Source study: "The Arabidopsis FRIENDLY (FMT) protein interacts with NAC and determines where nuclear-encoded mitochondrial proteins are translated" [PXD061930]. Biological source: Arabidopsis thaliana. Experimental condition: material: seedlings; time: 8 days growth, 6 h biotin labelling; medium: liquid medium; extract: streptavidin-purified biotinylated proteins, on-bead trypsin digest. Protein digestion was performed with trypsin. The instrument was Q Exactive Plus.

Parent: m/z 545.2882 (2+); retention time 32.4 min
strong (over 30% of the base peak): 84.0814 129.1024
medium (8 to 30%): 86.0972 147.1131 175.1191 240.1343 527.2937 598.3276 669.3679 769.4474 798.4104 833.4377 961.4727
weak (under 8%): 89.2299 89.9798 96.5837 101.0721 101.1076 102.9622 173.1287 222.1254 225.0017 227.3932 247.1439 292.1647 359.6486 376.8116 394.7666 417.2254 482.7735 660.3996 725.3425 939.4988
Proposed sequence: KYEAAPSAPR
Estimated confidence: confident, 99%
Modified residues: none | Molecular formula: C48H76N14O15 | Calculated monoisotopic mass: 1088.5615 Da | Precursor error: +0.4 ppm | Explained intensity: 44% | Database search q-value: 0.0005 | Order not fixed by the main ion series: P6-P9
Interpreted peaks: {"immonium K-NH3": 84.0814, "a1": 101.1076, "y1": 175.1191, "internal AAP": 240.1343, "b2": 292.1647, "y5": 527.2937, "y6": 598.3276, "y7": 669.3679, "y8": 798.4104, "y9": 961.4727}